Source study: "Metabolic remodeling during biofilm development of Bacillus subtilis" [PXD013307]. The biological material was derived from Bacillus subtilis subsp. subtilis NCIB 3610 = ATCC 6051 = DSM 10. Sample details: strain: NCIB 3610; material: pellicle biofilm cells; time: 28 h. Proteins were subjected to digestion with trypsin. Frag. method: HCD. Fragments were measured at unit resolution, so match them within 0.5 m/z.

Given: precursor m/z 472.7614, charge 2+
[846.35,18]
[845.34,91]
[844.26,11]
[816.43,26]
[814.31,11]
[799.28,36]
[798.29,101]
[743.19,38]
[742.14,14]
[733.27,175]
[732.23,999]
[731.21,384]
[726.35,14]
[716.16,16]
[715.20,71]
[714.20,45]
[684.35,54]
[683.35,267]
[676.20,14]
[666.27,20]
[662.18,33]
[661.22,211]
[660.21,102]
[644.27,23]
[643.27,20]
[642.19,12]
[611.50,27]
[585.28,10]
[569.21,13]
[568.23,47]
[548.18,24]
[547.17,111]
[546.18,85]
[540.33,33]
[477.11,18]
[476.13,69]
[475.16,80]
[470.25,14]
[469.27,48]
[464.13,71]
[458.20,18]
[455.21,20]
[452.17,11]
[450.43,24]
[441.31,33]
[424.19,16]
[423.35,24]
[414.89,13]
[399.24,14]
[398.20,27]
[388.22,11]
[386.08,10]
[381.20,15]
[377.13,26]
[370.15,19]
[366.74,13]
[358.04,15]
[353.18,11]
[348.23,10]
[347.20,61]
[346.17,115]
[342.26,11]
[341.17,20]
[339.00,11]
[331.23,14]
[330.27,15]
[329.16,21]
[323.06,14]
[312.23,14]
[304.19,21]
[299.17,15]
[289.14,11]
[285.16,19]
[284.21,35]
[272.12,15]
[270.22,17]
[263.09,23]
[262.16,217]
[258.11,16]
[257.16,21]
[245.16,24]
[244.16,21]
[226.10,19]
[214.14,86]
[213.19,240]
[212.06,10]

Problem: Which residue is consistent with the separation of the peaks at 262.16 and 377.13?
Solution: The gap equals 114.97 and corresponds to aspartate (D), which has a residue mass of 115.03.

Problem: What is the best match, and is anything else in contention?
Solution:
1) RIQAVDDK - high, 98%

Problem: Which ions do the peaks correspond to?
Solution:
262.16 → y2
377.13 → y3
398.20 → b3
469.27 → b4
470.25 → b4 M+1
547.17 → y5
548.18 → y5 M+1
568.23 → b5
569.21 → b5 M+1
683.35 → b6
684.35 → b6 M+1
798.29 → b7
799.28 → b7 M+1

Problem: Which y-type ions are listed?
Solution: y2, y3 and y5.